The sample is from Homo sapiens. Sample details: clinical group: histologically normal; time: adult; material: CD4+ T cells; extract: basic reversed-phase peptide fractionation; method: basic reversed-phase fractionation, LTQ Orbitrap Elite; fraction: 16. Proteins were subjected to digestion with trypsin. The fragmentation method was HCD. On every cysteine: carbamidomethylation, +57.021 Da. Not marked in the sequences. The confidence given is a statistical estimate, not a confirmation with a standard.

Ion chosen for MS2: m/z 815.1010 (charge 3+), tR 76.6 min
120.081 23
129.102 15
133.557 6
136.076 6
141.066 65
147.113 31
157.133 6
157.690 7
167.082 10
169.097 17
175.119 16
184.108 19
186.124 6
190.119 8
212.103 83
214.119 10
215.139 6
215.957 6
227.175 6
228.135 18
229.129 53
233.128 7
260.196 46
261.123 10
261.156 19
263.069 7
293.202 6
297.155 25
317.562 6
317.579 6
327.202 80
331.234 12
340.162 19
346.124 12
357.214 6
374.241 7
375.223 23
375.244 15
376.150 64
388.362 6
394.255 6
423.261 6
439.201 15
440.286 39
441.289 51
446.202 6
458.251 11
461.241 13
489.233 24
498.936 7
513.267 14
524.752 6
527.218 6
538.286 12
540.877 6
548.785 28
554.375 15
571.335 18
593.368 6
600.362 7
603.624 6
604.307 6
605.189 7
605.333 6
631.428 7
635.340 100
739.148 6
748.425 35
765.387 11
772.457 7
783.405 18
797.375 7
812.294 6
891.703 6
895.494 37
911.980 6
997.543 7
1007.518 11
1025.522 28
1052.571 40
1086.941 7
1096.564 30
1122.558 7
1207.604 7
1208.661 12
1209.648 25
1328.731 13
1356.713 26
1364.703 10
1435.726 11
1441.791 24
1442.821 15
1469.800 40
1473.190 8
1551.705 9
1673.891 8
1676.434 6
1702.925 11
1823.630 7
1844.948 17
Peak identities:
- 120.08: imm. F
- 129.10: y1-H2O
- 136.08: imm. Y
- 141.07: b1
- 147.11: y1
- 184.11: a2
- 212.10: b2
- 260.20: y2
- 297.16: internal AQP
- 340.16: b3
- 357.21: y3-H2O
- 375.22: y3
- 376.15: internal PYD
- 461.24: internal EALF
- 489.23: internal LPYD
- 538.29: y4
- 604.31: b6-NH3
- 635.34: y5
- 748.43: y6
- 895.49: y7
- 911.98: y15++
- 1052.57: y18++
- 1122.56: b10
- 1208.66: y10
- 1435.73: b13
Assignment: [Carbamyl]-PAQPALSREELEALFLPYDLK 99%
Mods: carbamylation on the N-terminus
Monoisotopic mass: 2442.2795 Da
Precursor mass error: +0.7 ppm
Matched intensity: 42%
Cleavages seen: 14 of 20
Species: Homo sapiens
Precursor neutral mass: 2442.281 Da